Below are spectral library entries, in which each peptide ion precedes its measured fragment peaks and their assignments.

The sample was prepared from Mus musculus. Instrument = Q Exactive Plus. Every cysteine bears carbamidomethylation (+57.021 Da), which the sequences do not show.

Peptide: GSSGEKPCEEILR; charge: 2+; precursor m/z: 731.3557
[916.455, 100] y7
[129.102, 54]
[722.344, 17] parent-H2O²⁺
[561.326, 14]
[175.119, 14] y1
[566.230, 13]
[659.326, 13] y11²⁺
[1044.551, 12] y8
[522.778, 12] y8²⁺
[561.575, 12]
[240.134, 11] EK-H2O internal
[552.214, 10]
[1119.559, 10]
[895.427, 9]
[229.093, 9]
[418.156, 9] b5
[147.113, 9]
[400.146, 8] b5-H2O
[110.071, 8]
[145.097, 8]
[398.142, 8]
[553.566, 8]
[748.434, 7]
[120.081, 7]
[657.808, 7]
[703.382, 6]
[737.751, 6]
[930.467, 6]
[274.102, 6] SGE internal
[972.945, 6]
[738.086, 6]
[911.493, 6]
[553.817, 6]
[748.096, 5]
[697.331, 5]
[271.104, 5] b4-H2O
[130.087, 4]
[713.337, 4]
[1314.606, 4]
[101.071, 4]
[382.135, 4]
[608.816, 4]
[401.286, 4] y3
[530.333, 4] y4
[666.871, 4]
[136.075, 4]
[214.082, 4] b3-H2O
[1063.509, 4]
[173.091, 4]
[615.806, 4] y10²⁺
[1045.509, 4]
[972.419, 4]
[1120.534, 4]
[288.200, 4] y2
[698.030, 3]
[819.396, 3] y6
[145.060, 3] b2
[546.247, 3] b6
[877.411, 3]
[258.143, 3] EK internal
[931.452, 3]
[702.835, 3] y12²⁺
[200.102, 3]
[210.024, 3]
Estimated confidence: 99%

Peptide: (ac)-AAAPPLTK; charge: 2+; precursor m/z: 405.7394
[86.097, 100] imm(L/I)
[185.092, 84] b2
[555.349, 78] y5
[129.102, 44] y1-H2O
[278.178, 41] y5²⁺
[70.066, 33] imm(P)
[104.053, 26]
[458.296, 21] y4
[169.133, 21]
[115.086, 20] AA-CO internal
[84.081, 20] imm(K-NH3)
[114.055, 20] b1
[143.081, 17] AA internal
[175.118, 15]
[72.081, 14]
[147.112, 14] y1
[86.060, 13] a1
[84.045, 13]
[136.075, 12]
[470.769, 12]
[120.080, 12]
[427.254, 11]
[199.180, 9]
[249.159, 8]
[626.386, 8] y6
[217.136, 8]
[308.196, 7] PPL internal
[537.338, 7] y5-H2O
[508.217, 7]
[678.324, 7]
[256.128, 6] b3
[248.160, 6] y2
[409.244, 6] PPLT internal
[130.086, 6] y1-NH3
[565.285, 6]
[218.152, 6]
[173.128, 5]
[141.102, 5] AP-CO internal
[101.071, 5]
[189.069, 5]
[231.112, 5]
[169.097, 4] AP internal
[423.260, 4]
[696.325, 4]
[228.133, 4] a3
[143.117, 4]
[110.071, 4]
[157.097, 4] a2
[219.130, 4]
[563.284, 4]
[346.143, 3]
[697.423, 3] y7
[230.128, 3]
[102.055, 3]
[399.887, 3]
[422.239, 3]
[290.145, 3]
[292.165, 3]
[519.267, 3]
[227.175, 3]
[349.187, 3]
[388.222, 3]
[378.044, 3]
[195.112, 3] PP internal
Estimated confidence: 99%

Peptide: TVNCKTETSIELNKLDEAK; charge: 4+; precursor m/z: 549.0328
[173.128, 100] a2
[665.000, 25] y17³⁺
[218.149, 22] y2
[201.123, 20] b2
[678.320, 15]
[817.440, 13] y7
[659.328, 12] b17³⁺
[795.914, 11] y14²⁺
[563.292, 11]
[977.492, 11]
[671.332, 10]
[859.958, 10] y15²⁺
[930.524, 10] y8
[575.301, 9] y5
[604.871, 9]
[1059.564, 9] y9
[275.080, 9] NC internal
[804.407, 8]
[868.426, 8]
[680.871, 8] y12²⁺
[695.372, 8]
[803.903, 8]
[903.944, 7]
[462.220, 7] y4
[169.097, 7]
[487.611, 7]
[476.740, 7]
[626.988, 7] y16³⁺
[435.234, 7]
[243.097, 7]
[226.154, 6]
[528.250, 6]
[643.330, 6]
[825.384, 6]
[272.171, 6]
[399.211, 6]
[768.886, 6]
[530.286, 6] y9²⁺
[558.273, 5] y5-NH3
[175.119, 5]
[641.337, 5]
[635.316, 5]
[768.389, 5]
[668.837, 5]
[1116.513, 5]
[820.379, 5]
[880.421, 5]
[821.348, 5]
[642.322, 5]
[703.400, 5] y6
[988.447, 5]
[630.336, 5] y11²⁺
[226.118, 5]
[730.913, 4]
[603.298, 4] b5
[329.182, 4] y3-H2O
[733.368, 4]
[842.416, 4]
[698.358, 4]
[745.391, 4] y13²⁺
[657.318, 4]
[732.867, 4]
[157.061, 4]
[543.275, 4]
Estimated confidence: 99%

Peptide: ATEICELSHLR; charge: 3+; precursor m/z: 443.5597
[659.382, 100]
[199.180, 77]
[129.102, 54]
[914.450, 33] y7
[512.293, 28] y4
[145.097, 26] a2
[175.119, 26] y1
[215.139, 24]
[457.728, 23] y7²⁺
[120.081, 23]
[660.375, 23]
[133.043, 23] imm(C(cam))
[754.421, 22] y6
[227.175, 20]
[625.379, 20] y5
[558.336, 20]
[100.076, 19]
[110.071, 19] imm(H)
[173.092, 16] b2
[388.228, 16]
[102.055, 14] imm(E)
[772.470, 14]
[101.071, 13]
[231.097, 13]
[226.118, 12]
[155.081, 12] b2-H2O
[147.113, 11]
[127.087, 11]
[197.128, 11]
[668.317, 11]
[290.080, 11]
[514.269, 10] y8²⁺
[288.203, 10] y2
[203.102, 10]
[788.399, 9]
[425.263, 9] y3
[136.076, 9]
[569.787, 8] y9-H2O²⁺
[456.293, 8]
[501.315, 7]
[115.087, 7]
[357.727, 7]
[199.144, 7]
[425.710, 7]
[284.124, 7] b3-H2O
[201.123, 6]
[104.053, 6]
[191.117, 6]
[131.118, 6]
[130.086, 6]
[129.066, 6]
[110.060, 6]
[449.217, 6] y7-NH3²⁺
[274.122, 5]
[344.154, 5]
[262.085, 5]
[217.136, 5]
[273.118, 5]
[143.118, 5]
[385.154, 5]
[157.133, 5]
[771.490, 5]
[157.097, 5]
[417.255, 5]
Estimated confidence: 99%

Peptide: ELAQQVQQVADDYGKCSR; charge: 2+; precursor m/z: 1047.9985
[210.025, 100]
[499.261, 75]
[1596.733, 64]
[1071.447, 55] y9
[1426.636, 54] y12
[770.359, 39] y6
[1039.490, 36] parent-NH3²⁺
[1525.704, 34] y13
[1170.516, 33] y10
[1298.578, 28] y11
[885.386, 28] y7
[1409.618, 23] y12-NH3
[1038.995, 22] parent-H2O²⁺
[1000.412, 20] y8
[669.357, 19] b6
[178.053, 19]
[607.296, 18] y5
[570.288, 17] b5
[1595.741, 17]
[422.180, 17] y3
[1653.763, 16] y14
[200.102, 14] AQ internal
[926.930, 14] y16²⁺
[1281.551, 14] y11-NH3
[552.277, 13] b5-H2O
[651.346, 13] b6-H2O
[1328.651, 13]
[257.123, 12] QQ internal
[424.219, 12] b4-H2O
[175.118, 12] y1
[341.181, 11]
[328.160, 11] AQQ internal
[243.133, 11] b2
[442.228, 10] b4
[215.138, 10] a2
[1327.639, 10]
[356.192, 10] QQV internal
[882.901, 10] y15-NH3²⁺
[891.412, 9] y15²⁺
[212.020, 9]
[1408.624, 8] y12-H2O
[296.159, 8] b3-H2O
[652.338, 7] b6-H2O 13C
[988.457, 7]
[925.469, 7] b8
[1024.543, 7] b9
[1040.466, 7]
[797.415, 7] b7
[827.381, 7] y14²⁺
[314.170, 7] b3
[987.448, 6]
[313.187, 6] LAQ internal
[1636.733, 6] y14-NH3
[1030.474, 6]
[1280.571, 6] y11-H2O
[244.128, 6]
[482.233, 6]
[459.254, 6]
[553.269, 6]
[840.079, 6]
[840.415, 6]
[311.134, 5]
[339.164, 5]
[404.031, 5]
Estimated confidence: 99%